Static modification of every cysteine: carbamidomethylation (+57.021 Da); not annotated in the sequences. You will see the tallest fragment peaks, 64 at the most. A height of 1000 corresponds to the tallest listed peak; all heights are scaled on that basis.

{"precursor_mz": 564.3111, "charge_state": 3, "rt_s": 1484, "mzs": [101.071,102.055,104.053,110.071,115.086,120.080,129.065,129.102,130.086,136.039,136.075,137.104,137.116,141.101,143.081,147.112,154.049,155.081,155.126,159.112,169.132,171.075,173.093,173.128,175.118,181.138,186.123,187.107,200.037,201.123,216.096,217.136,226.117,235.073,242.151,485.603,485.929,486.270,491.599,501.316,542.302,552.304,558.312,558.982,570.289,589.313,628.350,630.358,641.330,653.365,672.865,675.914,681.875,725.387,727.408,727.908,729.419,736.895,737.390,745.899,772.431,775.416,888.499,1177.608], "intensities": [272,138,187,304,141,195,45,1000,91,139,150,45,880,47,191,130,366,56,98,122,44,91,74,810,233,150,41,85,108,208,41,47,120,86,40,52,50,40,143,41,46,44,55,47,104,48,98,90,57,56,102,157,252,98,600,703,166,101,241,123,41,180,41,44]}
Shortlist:
* SLQGKSTTLFSRHTK (99%)
Chemical formula: C73H123N23O23
Calculated mass: 1689.9162 Da
Organism: Homo sapiens
Neutral mass: 1689.911 Da
Order not shown by the fragments: S1-L2, S6-T8, S11-T14
Peak labels: 147.11 = y1, 628.35 = y5, 775.42 = y6, 888.50 = y7, 589.31 = y10++, 653.37 = y11++, 681.88 = y12++, 745.90 = y13++, 201.12 = b2, 129.10 = y1-H2O, 130.09 = y1-NH3, 486.27 = y8-H2O++, 672.87 = y12-H2O++, 736.90 = y13-H2O++, 737.39 = y13-NH3++, 173.13 = a2, 101.07 = imm(Q), 110.07 = imm(H), 120.08 = imm(F)

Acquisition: Material from Homo sapiens was analysed. The sample: material: cell lysate; method: SILAC, Q Exactive; silac pair: MCF-10A vs MCF-7. The proteins had been digested by trypsin. Dissociation method: HCD.